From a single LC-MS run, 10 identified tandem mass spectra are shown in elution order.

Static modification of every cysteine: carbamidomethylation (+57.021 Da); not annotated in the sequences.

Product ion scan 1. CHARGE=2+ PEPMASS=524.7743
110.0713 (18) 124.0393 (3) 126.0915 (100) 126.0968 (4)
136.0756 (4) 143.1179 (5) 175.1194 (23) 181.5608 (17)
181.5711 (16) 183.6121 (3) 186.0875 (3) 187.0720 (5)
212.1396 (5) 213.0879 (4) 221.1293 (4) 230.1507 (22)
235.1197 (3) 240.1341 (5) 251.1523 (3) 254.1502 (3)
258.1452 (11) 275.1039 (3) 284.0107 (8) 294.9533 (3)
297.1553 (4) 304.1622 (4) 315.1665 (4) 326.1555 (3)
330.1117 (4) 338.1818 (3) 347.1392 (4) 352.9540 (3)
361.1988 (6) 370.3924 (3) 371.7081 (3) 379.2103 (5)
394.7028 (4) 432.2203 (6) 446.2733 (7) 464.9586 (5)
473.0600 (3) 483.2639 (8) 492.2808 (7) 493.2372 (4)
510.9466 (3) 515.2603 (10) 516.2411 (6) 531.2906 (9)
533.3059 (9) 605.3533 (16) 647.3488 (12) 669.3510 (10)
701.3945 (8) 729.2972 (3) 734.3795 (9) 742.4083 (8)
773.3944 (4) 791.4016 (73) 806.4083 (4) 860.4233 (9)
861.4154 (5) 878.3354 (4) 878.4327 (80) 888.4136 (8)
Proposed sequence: K[+42.0106]SGSNSGTLR 98%
Peak identities:
* 126.09 = immonium K(ac)-NH3
* 143.12 = a1
* 175.12 = y1
* 230.15 = a2
* 240.13 = b2-H2O
* 258.15 = b2
* 297.16 = b3-H2O
* 315.17 = b3
* 446.27 = y4
* 516.24 = b5
* 533.31 = y5
* 647.35 = y6
* 734.38 = y7
* 773.39 = y8-H2O
* 791.40 = y8
* 860.42 = y9-H2O
* 861.42 = y9-NH3
* 878.43 = y9

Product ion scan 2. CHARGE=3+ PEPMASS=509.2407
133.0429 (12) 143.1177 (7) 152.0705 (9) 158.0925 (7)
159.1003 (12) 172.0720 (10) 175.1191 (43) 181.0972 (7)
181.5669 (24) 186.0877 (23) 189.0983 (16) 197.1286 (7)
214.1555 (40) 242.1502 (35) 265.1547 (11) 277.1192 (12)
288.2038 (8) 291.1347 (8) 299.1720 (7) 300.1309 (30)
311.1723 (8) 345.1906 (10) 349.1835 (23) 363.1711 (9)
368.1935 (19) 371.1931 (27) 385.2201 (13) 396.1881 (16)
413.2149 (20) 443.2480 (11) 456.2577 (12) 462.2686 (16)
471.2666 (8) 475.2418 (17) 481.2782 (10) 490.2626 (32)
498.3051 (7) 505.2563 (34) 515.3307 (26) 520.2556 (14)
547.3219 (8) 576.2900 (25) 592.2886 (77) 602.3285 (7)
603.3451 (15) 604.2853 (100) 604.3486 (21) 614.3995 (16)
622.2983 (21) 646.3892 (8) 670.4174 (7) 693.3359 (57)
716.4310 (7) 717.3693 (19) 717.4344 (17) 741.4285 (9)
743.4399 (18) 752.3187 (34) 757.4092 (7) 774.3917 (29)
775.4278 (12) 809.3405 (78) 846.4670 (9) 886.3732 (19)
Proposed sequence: FRGNELGCSGCLR 99%
Peak identities:
* 133.04 = immonium C(cam)
* 158.09 = y1-NH3
* 175.12 = y1
* 288.20 = y2
* 475.24 = b4
* 505.26 = y4
* 576.29 = a5
* 592.29 = y5
* 604.29 = b5
* 717.37 = b6
* 752.32 = y6
* 774.39 = b7
* 809.34 = y7

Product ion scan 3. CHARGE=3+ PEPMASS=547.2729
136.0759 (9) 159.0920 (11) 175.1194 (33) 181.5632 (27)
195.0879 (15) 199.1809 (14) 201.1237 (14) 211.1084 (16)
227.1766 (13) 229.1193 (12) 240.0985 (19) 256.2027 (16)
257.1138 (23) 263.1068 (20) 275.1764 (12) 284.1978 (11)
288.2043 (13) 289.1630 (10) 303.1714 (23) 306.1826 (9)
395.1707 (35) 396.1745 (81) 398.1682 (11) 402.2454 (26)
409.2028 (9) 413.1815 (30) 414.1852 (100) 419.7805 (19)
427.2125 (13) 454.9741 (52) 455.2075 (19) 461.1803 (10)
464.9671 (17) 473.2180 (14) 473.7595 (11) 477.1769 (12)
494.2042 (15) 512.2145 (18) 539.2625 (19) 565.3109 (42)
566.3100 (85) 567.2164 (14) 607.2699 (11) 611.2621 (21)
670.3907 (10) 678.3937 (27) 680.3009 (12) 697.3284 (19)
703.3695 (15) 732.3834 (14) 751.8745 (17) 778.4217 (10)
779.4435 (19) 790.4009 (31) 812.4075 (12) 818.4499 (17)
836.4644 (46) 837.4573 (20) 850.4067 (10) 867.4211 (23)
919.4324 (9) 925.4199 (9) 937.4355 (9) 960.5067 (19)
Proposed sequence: HGGADEIK[+42.0106]SHPFFR 99%
Peak identities:
* 175.12 = y1
* 195.09 = b2
* 566.31 = y4
* 567.22 = b6
* 680.30 = b7
* 703.37 = y5
* 751.87 = y13++
* 790.40 = y6
* 850.41 = b8
* 919.43 = b9-H2O
* 937.44 = b9
* 960.51 = y7

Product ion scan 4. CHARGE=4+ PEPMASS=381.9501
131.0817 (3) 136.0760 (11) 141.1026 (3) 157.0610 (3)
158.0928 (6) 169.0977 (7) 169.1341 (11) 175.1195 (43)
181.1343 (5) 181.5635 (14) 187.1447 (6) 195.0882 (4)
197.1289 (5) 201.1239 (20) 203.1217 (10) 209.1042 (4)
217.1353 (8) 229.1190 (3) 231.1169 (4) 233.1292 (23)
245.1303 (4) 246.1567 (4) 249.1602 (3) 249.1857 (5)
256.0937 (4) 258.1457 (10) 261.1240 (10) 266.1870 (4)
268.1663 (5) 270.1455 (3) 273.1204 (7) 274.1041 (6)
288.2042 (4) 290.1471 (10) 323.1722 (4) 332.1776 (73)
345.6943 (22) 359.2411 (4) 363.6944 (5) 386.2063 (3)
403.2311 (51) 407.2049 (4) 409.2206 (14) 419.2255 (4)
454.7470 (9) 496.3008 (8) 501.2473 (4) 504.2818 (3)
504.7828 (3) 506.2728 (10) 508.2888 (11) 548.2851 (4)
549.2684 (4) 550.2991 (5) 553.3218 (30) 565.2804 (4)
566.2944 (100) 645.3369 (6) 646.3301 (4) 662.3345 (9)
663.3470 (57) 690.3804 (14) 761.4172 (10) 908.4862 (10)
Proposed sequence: ASDIMVFAHGHALR 99%
Peak identities:
* 131.08 = a2
* 158.09 = y1-NH3
* 175.12 = y1
* 256.09 = b3-H2O
* 274.10 = b3
* 288.20 = y2
* 345.69 = y6++
* 359.24 = y3
* 454.75 = y8++
* 496.30 = y4
* 504.28 = y9++
* 504.78 = y9++ 13C
* 553.32 = y5
* 690.38 = y6
* 761.42 = y7
* 908.49 = y8

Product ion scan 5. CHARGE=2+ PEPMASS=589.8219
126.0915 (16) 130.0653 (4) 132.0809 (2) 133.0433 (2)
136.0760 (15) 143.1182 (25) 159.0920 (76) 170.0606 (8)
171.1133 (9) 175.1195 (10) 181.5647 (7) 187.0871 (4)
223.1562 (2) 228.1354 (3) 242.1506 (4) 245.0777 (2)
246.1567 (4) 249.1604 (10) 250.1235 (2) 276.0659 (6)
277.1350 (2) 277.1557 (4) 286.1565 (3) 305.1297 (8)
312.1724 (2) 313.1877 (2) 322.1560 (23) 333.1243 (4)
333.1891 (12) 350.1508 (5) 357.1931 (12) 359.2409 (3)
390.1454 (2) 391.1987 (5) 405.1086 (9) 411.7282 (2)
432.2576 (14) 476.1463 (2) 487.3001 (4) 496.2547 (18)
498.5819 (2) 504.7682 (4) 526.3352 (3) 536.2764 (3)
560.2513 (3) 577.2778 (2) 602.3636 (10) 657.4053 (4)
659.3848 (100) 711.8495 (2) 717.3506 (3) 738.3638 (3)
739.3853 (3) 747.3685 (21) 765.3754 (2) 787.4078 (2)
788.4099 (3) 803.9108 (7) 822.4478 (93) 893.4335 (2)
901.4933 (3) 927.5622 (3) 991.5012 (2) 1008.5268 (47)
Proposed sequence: AVWYGK[+42.0106]VSAR 99%
Peak identities:
* 126.09 = immonium K(ac)-NH3
* 136.08 = immonium Y
* 143.12 = a2
* 159.09 = immonium W
* 171.11 = b2
* 175.12 = y1
* 228.14 = internal GK[+42.0106]
* 246.16 = y2
* 286.16 = internal VW
* 322.16 = internal WY-CO
* 333.19 = y3
* 350.15 = internal WY
* 357.19 = b3
* 391.20 = internal YGK[+42.0106]
* 411.73 = y7++
* 432.26 = y4
* 496.25 = y8-NH3++
* 504.77 = y8++
* 577.28 = b5
* 602.36 = y5
* 659.38 = y6
* 822.45 = y7
* 991.50 = y8-NH3
* 1008.53 = y8

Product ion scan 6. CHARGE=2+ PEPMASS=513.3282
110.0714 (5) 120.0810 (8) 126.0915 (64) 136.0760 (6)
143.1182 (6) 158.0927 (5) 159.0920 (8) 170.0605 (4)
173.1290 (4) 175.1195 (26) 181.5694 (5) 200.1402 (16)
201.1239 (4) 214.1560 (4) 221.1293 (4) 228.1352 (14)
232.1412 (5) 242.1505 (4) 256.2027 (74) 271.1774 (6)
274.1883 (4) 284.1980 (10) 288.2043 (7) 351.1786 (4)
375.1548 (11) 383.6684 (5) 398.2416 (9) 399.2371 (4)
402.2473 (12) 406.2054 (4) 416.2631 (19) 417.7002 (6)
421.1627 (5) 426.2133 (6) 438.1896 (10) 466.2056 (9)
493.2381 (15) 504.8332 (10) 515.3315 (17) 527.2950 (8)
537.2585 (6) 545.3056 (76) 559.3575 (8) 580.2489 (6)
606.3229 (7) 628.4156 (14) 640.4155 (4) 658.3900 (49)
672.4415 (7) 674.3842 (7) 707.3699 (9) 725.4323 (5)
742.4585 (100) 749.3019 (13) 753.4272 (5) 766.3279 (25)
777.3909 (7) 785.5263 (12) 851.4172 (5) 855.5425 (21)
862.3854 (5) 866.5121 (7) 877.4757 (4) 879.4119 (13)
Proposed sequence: K[+42.0106]INLLQVR 99%
Peak identities:
* 126.09 = immonium K(ac)-NH3
* 143.12 = a1
* 158.09 = y1-NH3
* 175.12 = y1
* 256.20 = a2
* 274.19 = y2
* 284.20 = b2
* 398.24 = b3
* 402.25 = y3
* 515.33 = y4
* 628.42 = y5
* 725.43 = y6-NH3
* 742.46 = y6
* 855.54 = y7
Probable co-eluting peptide: WNHVNDLIEQIR, charge 3, m/z 512.94; its peaks: y2 288.20, y3 416.26, b3 438.19, b4 537.26, y4 545.31, y5 658.39, b6 766.33, b7 879.41

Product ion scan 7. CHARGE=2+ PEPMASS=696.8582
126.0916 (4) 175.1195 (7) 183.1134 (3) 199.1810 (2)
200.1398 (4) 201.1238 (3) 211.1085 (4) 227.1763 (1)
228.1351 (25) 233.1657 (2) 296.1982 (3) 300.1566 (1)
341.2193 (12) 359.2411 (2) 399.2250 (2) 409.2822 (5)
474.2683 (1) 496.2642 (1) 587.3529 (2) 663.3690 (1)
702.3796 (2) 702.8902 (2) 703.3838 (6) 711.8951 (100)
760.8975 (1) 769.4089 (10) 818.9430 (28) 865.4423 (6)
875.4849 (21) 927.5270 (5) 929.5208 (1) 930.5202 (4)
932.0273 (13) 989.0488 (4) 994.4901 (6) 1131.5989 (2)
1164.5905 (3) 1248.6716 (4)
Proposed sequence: DIK[+42.0106]EYDIDALR 90%
Peak identities:
* 126.09 = immonium K(ac)-NH3
* 175.12 = y1
* 201.12 = a2
* 211.11 = b2-H2O
* 359.24 = y3
* 399.23 = b3
* 474.27 = y4
* 587.35 = y5
* 702.38 = y6
* 865.44 = y7
* 994.49 = y8
* 1164.59 = y9

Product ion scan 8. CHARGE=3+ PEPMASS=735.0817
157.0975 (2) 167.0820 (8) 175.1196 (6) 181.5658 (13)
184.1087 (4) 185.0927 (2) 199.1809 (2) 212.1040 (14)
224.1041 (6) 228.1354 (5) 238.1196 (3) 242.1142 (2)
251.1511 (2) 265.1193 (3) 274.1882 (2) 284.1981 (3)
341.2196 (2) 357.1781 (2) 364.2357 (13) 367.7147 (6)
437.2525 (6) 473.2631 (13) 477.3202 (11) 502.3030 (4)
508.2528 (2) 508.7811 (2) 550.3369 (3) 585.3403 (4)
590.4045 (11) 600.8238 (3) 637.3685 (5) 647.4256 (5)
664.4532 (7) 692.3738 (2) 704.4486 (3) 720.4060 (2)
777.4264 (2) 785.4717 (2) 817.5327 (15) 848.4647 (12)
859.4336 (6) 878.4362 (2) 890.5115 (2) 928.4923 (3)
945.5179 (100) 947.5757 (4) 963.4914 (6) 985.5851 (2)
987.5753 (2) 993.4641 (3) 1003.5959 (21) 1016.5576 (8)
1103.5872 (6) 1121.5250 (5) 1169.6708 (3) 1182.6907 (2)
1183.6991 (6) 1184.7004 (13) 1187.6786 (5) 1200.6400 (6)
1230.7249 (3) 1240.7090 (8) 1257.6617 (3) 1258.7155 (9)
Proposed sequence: ILHLLGK[+42.0106]EGPSAPNPSLYVR 99%
Peak identities:
* 157.10 = internal PS-CO
* 167.08 = internal PS-H2O
* 175.12 = y1
* 184.11 = internal PN-CO
* 185.09 = internal PS
* 199.18 = a2
* 212.10 = internal PN
* 224.10 = internal GPS-H2O
* 228.14 = internal GK[+42.0106]
* 242.11 = internal GPS
* 251.15 = internal LH
* 274.19 = y2
* 284.20 = internal LLG
* 341.22 = internal LGK[+42.0106]
* 357.18 = internal GK[+42.0106]E
* 364.24 = b3
* 367.71 = y6++
* 437.25 = y3
* 473.26 = y8++
* 477.32 = b4
* 502.30 = b9++
* 508.78 = y9++
* 550.34 = y4
* 585.34 = b11-H2O++
* 590.40 = b5
* 600.82 = y11++
* 637.37 = y5
* 647.43 = b6
* 817.53 = b7
* 848.46 = y7
* 928.49 = y8-NH3
* 945.52 = y8
* 985.59 = b9-H2O
* 1003.60 = b9
* 1016.56 = y9
* 1103.59 = y10
* 1169.67 = b11-H2O
* 1187.68 = b11
* 1200.64 = y11
* 1230.72 = a12
* 1240.71 = b12-H2O
* 1257.66 = y12
* 1258.72 = b12

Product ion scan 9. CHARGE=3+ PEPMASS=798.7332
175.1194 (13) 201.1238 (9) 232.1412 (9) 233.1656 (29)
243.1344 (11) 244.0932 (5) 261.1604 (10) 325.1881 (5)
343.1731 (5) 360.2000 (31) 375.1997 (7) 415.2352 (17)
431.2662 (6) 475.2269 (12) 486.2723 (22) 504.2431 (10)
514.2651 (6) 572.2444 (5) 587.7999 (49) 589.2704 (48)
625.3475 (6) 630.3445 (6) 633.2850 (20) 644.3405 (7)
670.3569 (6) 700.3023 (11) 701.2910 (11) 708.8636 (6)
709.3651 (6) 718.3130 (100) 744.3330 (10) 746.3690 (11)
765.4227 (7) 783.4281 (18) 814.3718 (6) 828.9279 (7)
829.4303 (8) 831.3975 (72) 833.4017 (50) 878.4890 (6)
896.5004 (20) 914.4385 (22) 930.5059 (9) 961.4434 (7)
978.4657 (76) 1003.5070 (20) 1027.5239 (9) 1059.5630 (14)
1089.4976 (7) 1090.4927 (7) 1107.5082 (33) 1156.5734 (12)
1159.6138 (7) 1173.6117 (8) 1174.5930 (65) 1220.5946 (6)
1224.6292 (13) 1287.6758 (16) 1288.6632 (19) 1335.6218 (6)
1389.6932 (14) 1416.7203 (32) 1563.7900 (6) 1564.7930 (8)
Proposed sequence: FIK[+42.0106]GHGTLYDLEFLENDQGR 99%
Peak identities:
* 175.12 = y1
* 232.14 = y2
* 233.17 = a2
* 243.13 = internal LE
* 244.09 = internal EN
* 261.16 = b2
* 343.17 = y3-NH3
* 360.20 = y3
* 431.27 = b3
* 475.23 = y4
* 504.24 = internal FLEN
* 572.24 = y5-NH3
* 587.80 = b10++
* 589.27 = y5
* 625.35 = b5
* 644.34 = b11++
* 700.30 = y6-H2O
* 701.29 = y6-NH3
* 708.86 = b12++
* 709.37 = b12++ 13C
* 718.31 = y6
* 814.37 = y7-NH3
* 831.40 = y7
* 878.49 = b8-H2O
* 896.50 = b8
* 961.44 = y8-NH3
* 978.47 = y8
* 1059.56 = b9
* 1089.50 = y9-H2O
* 1090.49 = y9-NH3
* 1107.51 = y9
* 1156.57 = b10-H2O
* 1174.59 = b10
* 1220.59 = y10
* 1287.68 = b11
* 1335.62 = y11
* 1416.72 = b12
* 1563.79 = b13
* 1564.79 = b13 13C

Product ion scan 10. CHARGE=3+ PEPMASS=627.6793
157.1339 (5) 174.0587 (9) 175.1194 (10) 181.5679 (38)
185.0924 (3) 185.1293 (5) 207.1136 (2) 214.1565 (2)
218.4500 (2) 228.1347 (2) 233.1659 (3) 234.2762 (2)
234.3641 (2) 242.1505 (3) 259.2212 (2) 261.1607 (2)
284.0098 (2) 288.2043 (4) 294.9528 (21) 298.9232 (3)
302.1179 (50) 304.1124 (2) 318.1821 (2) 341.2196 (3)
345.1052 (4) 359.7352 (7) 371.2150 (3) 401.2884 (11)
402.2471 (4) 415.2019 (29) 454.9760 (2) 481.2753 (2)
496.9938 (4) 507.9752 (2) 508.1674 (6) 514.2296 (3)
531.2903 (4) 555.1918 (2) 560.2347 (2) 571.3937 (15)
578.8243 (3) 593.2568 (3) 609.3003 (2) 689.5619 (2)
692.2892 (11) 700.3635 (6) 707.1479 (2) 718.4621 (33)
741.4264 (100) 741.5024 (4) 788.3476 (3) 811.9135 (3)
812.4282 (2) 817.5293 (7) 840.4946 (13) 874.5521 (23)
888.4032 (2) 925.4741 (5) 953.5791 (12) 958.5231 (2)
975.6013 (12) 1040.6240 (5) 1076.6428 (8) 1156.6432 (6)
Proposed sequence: LAYNDDITTGVFK[+42.0106]ILR 99%
Peak identities:
* 157.13 = a2
* 175.12 = y1
* 185.13 = b2
* 288.20 = y2
* 345.11 = internal NDD
* 359.74 = y5++
* 401.29 = y3
* 508.17 = internal YNDD
* 560.23 = b5-NH3
* 571.39 = y4
* 692.29 = b6
* 718.46 = y5
* 788.35 = b7-NH3
* 817.53 = y6
* 874.55 = y7
* 888.40 = b8-H2O
* 975.60 = y8
* 1076.64 = y9

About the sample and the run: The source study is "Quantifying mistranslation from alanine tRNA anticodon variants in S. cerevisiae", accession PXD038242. The biological material was derived from Saccharomyces cerevisiae. Recorded for this sample: material: cells; medium: medium lacking leucine and uracil. Proteolysis: trypsin. Acquisition details: instrument Orbitrap Eclipse, fragmentation HCD.